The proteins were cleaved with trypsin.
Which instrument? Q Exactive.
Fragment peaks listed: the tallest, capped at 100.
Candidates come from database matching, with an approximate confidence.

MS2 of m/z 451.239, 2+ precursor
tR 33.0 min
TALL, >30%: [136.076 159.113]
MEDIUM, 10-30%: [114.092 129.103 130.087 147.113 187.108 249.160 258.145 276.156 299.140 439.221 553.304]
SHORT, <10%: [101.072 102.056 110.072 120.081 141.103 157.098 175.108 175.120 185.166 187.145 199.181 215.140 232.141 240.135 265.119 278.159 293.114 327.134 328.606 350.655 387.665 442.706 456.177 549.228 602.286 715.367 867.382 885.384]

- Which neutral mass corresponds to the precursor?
  From (m/z − 1.00728) × 2 we get 900.463 Da.

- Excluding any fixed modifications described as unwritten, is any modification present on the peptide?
  No reportable modification.

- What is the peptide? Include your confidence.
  {"SVLYYEK": "99%"}

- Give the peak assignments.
  159.11 -> a2 | 136.08 -> imm. Y | 129.10 -> y1-H2O | 439.22 -> y3 | 258.15 -> y2-H2O | 147.11 -> y1 | 130.09 -> y1-NH3 | 187.11 -> b2 | 276.16 -> y2 | 299.14 -> internal YY-CO | 602.29 -> y4 | 715.37 -> y5 | 265.12 -> internal YE-CO | 293.11 -> internal YE | 327.13 -> internal YY | 102.06 -> imm. E | 456.18 -> internal YYE